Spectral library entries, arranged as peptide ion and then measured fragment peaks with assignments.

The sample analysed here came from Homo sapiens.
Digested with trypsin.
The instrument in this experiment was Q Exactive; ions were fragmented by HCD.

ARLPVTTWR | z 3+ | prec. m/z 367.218
120.081	6	?
129.103	4	?
130.065	1	?
130.086	4	?
147.113	6	?
156.077	3	?
157.134	4	?
158.093	4	y1-NH3
159.092	5	immonium W
169.134	3	?
171.119	4	b3++
173.128	5	?
175.119	19	y1
203.103	2	int TT
205.648	24	?
211.119	8	b2-NH3
211.977	2	?
217.134	3	?
219.645	7	b4++
228.146	19	b2
251.132	2	?
255.182	8	?
264.140	3	?
268.040	3	?
288.135	3	int TW
296.701	1	?
313.235	11	a3
319.704	3	b6++
327.146	2	?
338.806	4	?
340.822	1	?
341.230	100	b3
344.172	7	y2-NH3
347.225	3	?
349.205	11	?
355.211	2	?
355.545	3	?
361.197	18	y2
361.218	5	parent-H2O+++
361.548	3	?
371.207	1	y6-H2O++
374.171	1	?
376.187	3	?
395.241	3	?
438.283	4	b4
462.246	30	y3
473.240	1	?
488.307	2	?
501.258	4	?
509.356	18	a5
519.269	5	?
527.273	16	?
531.305	1	?
532.307	5	?
537.352	22	b5
545.283	5	y4-H2O
548.304	6	?
563.294	57	y4
573.279	2	?
620.384	4	b6-H2O
634.294	7	?
635.379	4	?
644.352	1	y5-H2O
662.365	3	y5
Confidence: 0.99

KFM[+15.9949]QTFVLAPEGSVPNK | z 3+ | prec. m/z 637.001
120.081	36	immonium F
129.103	24	y1-H2O
143.082	39	?
147.113	19	y1
159.077	15	?
161.092	53	?
166.087	16	?
171.076	24	?
175.120	12	?
187.072	28	?
189.087	62	?
199.108	15	?
212.103	5	b3++
216.134	5	?
227.103	15	?
228.097	34	?
228.134	7	?
234.145	21	?
246.109	5	?
253.119	20	?
258.109	28	?
284.124	10	int PEG
288.120	7	?
305.182	18	?
340.198	5	y3-H2O
341.182	6	y3-NH3
347.156	5	?
353.145	5	?
355.161	6	int APEG
357.141	14	?
358.208	73	y3
375.153	16	?
414.217	83	y8++
428.178	5	?
446.189	7	?
449.732	12	b7++
452.216	14	?
452.251	30	?
470.226	14	int PEGSV
556.266	5	?
562.299	6	?
563.287	7	?
567.327	6	?
580.311	30	?
587.323	43	?
591.061	5	?
593.306	7	?
601.333	32	y6
607.321	6	?
627.812	6	?
631.312	13	?
652.309	6	b5
679.378	56	?
730.373	20	y7
739.383	6	?
799.380	28	b6
801.413	7	?
826.446	66	?
827.433	100	y8
897.483	79	?
898.456	63	b7
1011.541	21	b8
1026.526	13	?
1083.550	61	?
Confidence: 0.99

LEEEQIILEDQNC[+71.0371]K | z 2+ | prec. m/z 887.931
175.119	5	?
197.129	6	?
214.156	5	int QI-CO
215.139	29	a2
241.082	11	int EE-H2O
242.150	6	int QI
243.134	46	b2
246.156	14	?
258.108	11	int EQ
259.092	15	int EE
288.204	6	?
321.159	18	y2
353.183	6	int EQI-H2O
354.167	7	b3-H2O
356.219	5	int ILE
369.141	23	int EEQ-H2O
371.193	5	int EQI
372.177	25	b3
376.130	6	?
387.151	22	int EEQ
388.135	5	int EEE
418.176	10	y3-NH3
435.203	18	y3
454.231	6	?
473.225	5	a4
482.225	12	?
498.183	6	?
500.236	12	int EEQI
501.218	22	b4
516.195	9	int EEEQ
518.246	10	?
546.232	10	y4-NH3
563.261	17	y4
611.266	9	b5-H2O
613.319	8	?
629.277	33	b5
637.307	8	?
678.288	34	y5
697.341	7	?
714.365	7	a6
724.349	8	b6-H2O
725.338	6	b6-NH3
729.331	6	?
742.360	37	b6
754.367	16	?
760.560	6	?
765.362	9	?
776.066	7	?
789.321	6	y6-H2O
790.310	7	y6-NH3
807.330	58	y6
837.438	5	b7-H2O
855.448	10	b7
914.439	5	?
920.414	91	y7
1016.475	7	y8-NH3
1029.470	5	?
1033.499	100	y8
1146.583	46	y9
1241.587	5	?
1257.619	10	y10-NH3
1274.644	15	y10
1403.684	8	y11
1532.718	7	y12
Confidence: 0.99

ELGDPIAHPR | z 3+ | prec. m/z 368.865
120.081	48	?
127.050	20	?
129.066	12	?
129.103	44	?
130.050	13	?
130.086	13	?
136.076	62	?
141.066	5	?
143.118	10	?
145.061	6	?
147.113	10	?
149.045	5	?
167.056	47	?
173.056	5	?
175.119	52	y1
183.149	54	?
185.165	6	?
187.144	100	?
193.967	7	?
197.129	73	?
199.181	7	?
211.145	15	?
211.977	26	?
215.139	42	a2
219.150	35	?
225.124	18	b2-H2O
244.166	5	?
249.160	16	?
250.029	7	?
251.103	12	?
268.040	40	?
270.109	5	int GDP
272.172	38	y2
279.162	12	?
297.179	5	y5++
299.062	38	?
307.672	5	?
327.079	4	?
345.226	6	?
345.706	94	y6++
350.931	16	?
351.164	6	?
351.916	5	?
375.235	11	?
378.199	6	?
389.204	5	?
400.268	5	?
403.219	5	y7++
409.231	15	y3
431.731	12	y8++
458.273	18	?
474.267	11	?
480.268	76	y4
491.283	23	?
499.337	5	?
502.211	14	?
522.272	20	?
523.286	6	?
593.351	31	y5
602.363	5	?
613.377	6	?
614.339	36	?
690.406	14	y6
777.400	16	?
Confidence: 0.99